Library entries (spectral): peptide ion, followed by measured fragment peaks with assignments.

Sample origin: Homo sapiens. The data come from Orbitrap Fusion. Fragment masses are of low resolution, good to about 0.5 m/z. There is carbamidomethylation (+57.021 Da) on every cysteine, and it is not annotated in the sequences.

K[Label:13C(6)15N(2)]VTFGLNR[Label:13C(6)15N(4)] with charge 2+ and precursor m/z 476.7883
101.0 3
102.0 4
104.0 4
108.1 10
110.1 23
120.1 15 immonium F
129.1 10
130.1 5
136.1 16
137.1 100
143.0 3
147.1 5
155.1 6
157.0 9
159.1 4
167.1 4 y1-H2O
169.1 3
171.1 4
173.1 7
174.1 3
175.1 5
177.1 4
183.1 3
185.1 25 y1
187.1 4
189.1 3
190.2 11
191.1 8
199.1 8
200.1 5
201.1 5
208.2 7 a2
213.1 3
217.1 7
218.1 13 b2-H2O
219.1 5
221.2 5
235.1 7
236.1 10 b2
242.1 3
249.1 5
251.1 4
258.2 3
263.1 3
264.1 4
270.1 3
275.3 3
281.1 9 y2-H2O
282.1 3
286.2 3
300.3 3
301.2 4
306.2 5
308.4 4
312.2 4
314.1 3
318.1 5
319.1 3
361.2 3
364.2 10
371.1 3
379.2 5
394.2 3 y3-H2O
399.4 3
412.3 3 y3
419.2 4
420.3 3
433.2 3
434.1 3
449.2 6
451.2 6
459.0 5
468.3 5
469.3 19 y4
470.3 3 y4 isotope
499.3 5
534.3 3
559.2 4
590.3 4
597.3 4
616.3 23 y5
617.3 7 y5 isotope
673.3 7
674.3 3
690.3 5
699.4 7 y6-H2O
700.3 5
705.3 3
707.3 3
716.3 5
717.3 92 y6
718.3 30 y6 isotope
726.3 8
727.3 4
739.4 3
798.3 6
816.4 41 y7
817.4 14 y7 isotope
827.4 4
839.4 5
Match confidence: almost certain, 99%

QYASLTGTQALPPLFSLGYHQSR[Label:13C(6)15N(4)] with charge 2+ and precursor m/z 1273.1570
247.1 2
264.1 3 a2
267.1 2
272.1 3 y2
292.1 3 b2
302.1 3
346.1 2 b3-NH3
358.1 3
363.1 4 b3
400.2 4 y3
414.2 3
415.2 5
424.2 2
432.2 3 b4-H2O
433.1 4 b4-NH3
459.2 3
471.2 2
500.3 2
501.2 2
518.2 2
527.2 2
528.2 4
537.2 5 y4
545.3 3 b5-H2O
546.2 3
554.2 2
563.4 2 b5
572.3 2
629.3 3
641.3 3
647.3 5 b6-NH3
648.2 2 b6-NH3 isotope
659.3 3
660.3 2
664.3 2 b6
686.2 2
700.3 2 y5
704.3 2 b7-NH3
706.5 9 y12 2+
712.3 2
754.4 2
757.3 5 y6
758.3 2 y6 isotope
787.4 3
804.4 2 b8-H2O
805.4 3 b8-NH3
807.6 4
822.3 2 b8
845.4 2
870.4 3 y7
875.4 2
915.4 3
932.5 3
933.4 3 b9-NH3
957.5 7 y8
958.4 4 y8 isotope
959.5 2
986.4 4
987.5 2
1003.5 6 b10-H2O
1004.4 9 b10-NH3
1005.4 5 b10-NH3 isotope
1012.5 3
1021.4 3 b10
1022.5 3
1099.5 2
1104.5 6 y9
1105.5 3 y9 isotope
1116.5 5 b11-H2O
1117.5 4
1134.5 2 b11
1135.6 3
1246.8 2
1255.8 2
1264.3 6
1265.1 6
1314.7 11 y11
1315.6 6 y11 isotope
1393.7 10 y12-H2O
1394.6 6
1395.6 3
1410.8 5
1411.7 100 y12
1412.7 84 y12 isotope
1413.6 24
1414.5 3
1524.8 10 y13
1525.7 9 y13 isotope
1526.8 4
1595.7 8 y14
1596.8 9 y14 isotope
1597.7 3
1723.8 4
1724.8 5
1824.8 2
1881.8 4
1882.8 4
1883.9 2
1982.8 3
1983.8 4
Match confidence: almost certain, 99%